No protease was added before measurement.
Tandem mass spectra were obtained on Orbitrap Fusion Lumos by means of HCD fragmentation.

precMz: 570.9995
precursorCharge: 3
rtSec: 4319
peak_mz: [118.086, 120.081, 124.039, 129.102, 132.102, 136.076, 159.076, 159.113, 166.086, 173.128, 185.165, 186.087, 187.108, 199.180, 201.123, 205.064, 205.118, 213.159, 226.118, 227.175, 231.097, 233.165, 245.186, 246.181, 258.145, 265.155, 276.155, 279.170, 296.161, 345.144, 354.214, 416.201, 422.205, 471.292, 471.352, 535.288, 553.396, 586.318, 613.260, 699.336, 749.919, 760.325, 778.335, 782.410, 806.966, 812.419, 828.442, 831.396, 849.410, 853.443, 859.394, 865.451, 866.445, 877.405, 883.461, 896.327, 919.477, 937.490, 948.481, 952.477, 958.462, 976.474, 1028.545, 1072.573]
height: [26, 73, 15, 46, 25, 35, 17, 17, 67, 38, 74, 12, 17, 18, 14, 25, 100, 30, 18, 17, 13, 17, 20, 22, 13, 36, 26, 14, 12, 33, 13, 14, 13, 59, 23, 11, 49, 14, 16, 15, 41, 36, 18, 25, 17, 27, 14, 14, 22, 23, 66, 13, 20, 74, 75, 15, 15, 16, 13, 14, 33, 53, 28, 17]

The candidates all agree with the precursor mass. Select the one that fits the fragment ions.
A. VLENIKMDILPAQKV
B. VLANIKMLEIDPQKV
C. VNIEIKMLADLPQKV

Chosen: B (VLANIKMLEIDPQKV). Compare the matched b and y ions: 4 for A, 8 for B and 3 for C.

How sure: confident, 99%
Marked peaks: y(1) 118.086, a(2) 185.165, b(2) 213.159, y(2) 246.181, y(4) 471.292, y(5) 586.318, y(13)^2 749.919, y(7) 828.442, y(9) 1072.573